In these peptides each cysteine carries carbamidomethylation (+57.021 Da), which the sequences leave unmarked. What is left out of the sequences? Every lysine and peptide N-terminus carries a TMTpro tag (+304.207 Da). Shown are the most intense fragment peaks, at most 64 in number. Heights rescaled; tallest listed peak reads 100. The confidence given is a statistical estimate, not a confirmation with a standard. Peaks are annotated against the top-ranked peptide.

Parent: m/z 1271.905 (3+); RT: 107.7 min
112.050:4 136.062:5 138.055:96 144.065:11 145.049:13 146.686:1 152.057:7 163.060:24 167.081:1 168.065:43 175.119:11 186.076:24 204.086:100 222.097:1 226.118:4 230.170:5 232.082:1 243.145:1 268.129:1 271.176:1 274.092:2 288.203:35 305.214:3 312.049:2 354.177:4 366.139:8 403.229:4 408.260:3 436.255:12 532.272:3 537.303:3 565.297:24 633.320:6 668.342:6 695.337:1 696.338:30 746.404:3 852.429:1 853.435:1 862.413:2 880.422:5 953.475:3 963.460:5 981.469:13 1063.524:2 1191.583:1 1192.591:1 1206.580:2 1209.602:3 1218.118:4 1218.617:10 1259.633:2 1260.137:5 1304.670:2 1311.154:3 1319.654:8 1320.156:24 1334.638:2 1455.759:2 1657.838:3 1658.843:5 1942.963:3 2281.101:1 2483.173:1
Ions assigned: 138.055 = ox HexNAc fragment; 144.065 = ox HexNAc fragment; 168.065 = ox HexNAc-2H2O; 175.119 = y1; 186.076 = ox HexNAc-H2O; 204.086 = ox HexNAc; 226.118 = int. PQ; 271.176 = y2-NH3; 288.203 = y2; 305.214 = intact tag; 354.177 = int. PQQ; 366.139 = ox HexHexNAc; 403.229 = y3; 408.260 = a1; 436.255 = b1; 532.272 = y4; 537.303 = a2; 565.297 = b2; 633.320 = y5; 668.342 = a3; 696.338 = b3; 746.404 = y6; 852.429 = a5; 853.435 = a5 M+1; 862.413 = b5-H2O; 880.422 = b5; 953.475 = a6; 963.460 = b6-H2O; 981.469 = b6; 1206.580 = b8; 1218.118 = Y0^2+; 1218.617 = Y0^2+ M+1; 1319.654 = Y1^2+; 1320.156 = Y1^2+ M+1; 1334.638 = b9
Putative IDs:
#1 MEMPSTPQQLQN(HexNAc2Hex6)LTEDIR, highly likely, 90%
Molecular formula: C148[13C]7H258N28[15N]2O75S2; Monoisotopic mass: 3812.6914 Da; Organism: Homo sapiens; Observed mass: 3812.693 Da; Order taken from the database: P4-S5, P7-Q8, L10-N12

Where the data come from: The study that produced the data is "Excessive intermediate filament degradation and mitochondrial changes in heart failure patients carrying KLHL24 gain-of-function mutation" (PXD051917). Sample organism: Homo sapiens. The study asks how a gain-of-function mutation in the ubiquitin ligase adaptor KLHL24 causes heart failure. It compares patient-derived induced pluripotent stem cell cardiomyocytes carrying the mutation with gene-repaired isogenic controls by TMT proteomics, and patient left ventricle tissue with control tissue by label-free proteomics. Protease: trypsin. Data were collected with HCD fragmentation on Orbitrap Exploris 480.